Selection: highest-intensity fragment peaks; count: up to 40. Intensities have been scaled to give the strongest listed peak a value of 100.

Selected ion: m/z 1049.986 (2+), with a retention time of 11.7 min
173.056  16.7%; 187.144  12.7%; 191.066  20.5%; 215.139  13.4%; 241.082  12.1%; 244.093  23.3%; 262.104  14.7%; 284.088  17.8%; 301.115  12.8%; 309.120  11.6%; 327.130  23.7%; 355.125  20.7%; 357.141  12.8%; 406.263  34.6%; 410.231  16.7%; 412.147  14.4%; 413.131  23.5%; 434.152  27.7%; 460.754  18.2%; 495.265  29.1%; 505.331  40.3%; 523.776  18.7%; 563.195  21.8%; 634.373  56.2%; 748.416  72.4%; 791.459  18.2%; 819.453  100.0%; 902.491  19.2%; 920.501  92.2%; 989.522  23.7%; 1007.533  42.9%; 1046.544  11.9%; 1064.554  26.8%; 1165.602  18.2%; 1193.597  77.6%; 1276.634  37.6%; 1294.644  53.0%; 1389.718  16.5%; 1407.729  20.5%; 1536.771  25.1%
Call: [+304.2071]-TVENATSGETLEEN[+0.9840]GAGD (high)
Modifications: a TMTpro tag on the N-terminus and deamidation on N14
Elemental formula: C78[13C]7H136N20[15N]2O39
Cleavages seen: 15 of 17
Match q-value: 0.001
Protein match: Proliferation-associated protein 2G4 (Pa2g4, P50580)
Species: Mus musculus
Stretches of unproven order: N14-G15, G17-D18
Matched peaks: 173.056 [y2-H2O], 187.144 [internal TL-CO], 191.066 [y2], 215.139 [internal TL], 244.093 [y3-H2O], 262.104 [y3], 301.115 [y4-H2O], 406.263 [b1], 434.152 [y5], 505.331 [b2], 563.195 [y6], 634.373 [b3], 748.416 [b4], 791.459 [a5], 819.453 [b5], 902.491 [b6-H2O], 920.501 [b6], 989.522 [b7-H2O], 1007.533 [b7], 1046.544 [b8-H2O], 1064.554 [b8], 1165.602 [a9], 1193.597 [b9], 1276.634 [b10-H2O], 1294.644 [b10], 1389.718 [b11-H2O], 1407.729 [b11], 1536.771 [b12]

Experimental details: The analysed material came from Mus musculus. Sample conditions: multiplex: pooled TMTpro-16plex channels of mixed experimental conditions. Digestion: trypsin. How were the spectra acquired? On Orbitrap Eclipse, using HCD.